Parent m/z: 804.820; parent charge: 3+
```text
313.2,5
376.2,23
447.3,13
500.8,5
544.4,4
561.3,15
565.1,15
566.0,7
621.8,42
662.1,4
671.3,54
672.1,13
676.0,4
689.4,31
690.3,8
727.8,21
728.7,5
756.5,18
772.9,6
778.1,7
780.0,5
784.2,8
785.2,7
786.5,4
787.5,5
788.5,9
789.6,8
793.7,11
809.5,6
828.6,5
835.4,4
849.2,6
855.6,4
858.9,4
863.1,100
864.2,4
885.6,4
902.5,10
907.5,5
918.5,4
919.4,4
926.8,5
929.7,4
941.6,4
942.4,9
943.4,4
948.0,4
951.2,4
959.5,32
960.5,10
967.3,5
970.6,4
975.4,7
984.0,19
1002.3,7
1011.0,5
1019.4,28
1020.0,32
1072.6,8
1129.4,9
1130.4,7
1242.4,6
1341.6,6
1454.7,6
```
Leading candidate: RLQTSSVLVSGLRGLGVEIAK[TMT6plex] (very high, 99%)
Molecular formula: C103[13C]4H191N30[15N]O31
Calculated monoisotopic mass: 2411.4427 Da
Explained intensity: 39%
Organism: Homo sapiens
Observed mass: 2411.438 Da
Annotation: y1 at 376.2, y2 at 447.3, y4 at 689.4, y5 at 788.5, y11++ at 671.3, y19++ at 1072.6, b8 at 885.6, b11++ at 565.1, b12++ at 621.8, b14 at 1454.7, b14++ at 727.8, b15++ at 784.2, b19++ at 984.0, b20++ at 1019.4, y7-NH3 at 941.6, y4 iso1 at 690.3

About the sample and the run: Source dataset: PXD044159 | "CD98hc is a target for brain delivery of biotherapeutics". Organism of origin: Homo sapiens. Cleavage enzyme: trypsin. MS instrument: Orbitrap Fusion | fragmentation: CID. Fragment m/z values are accurate only to about 0.5.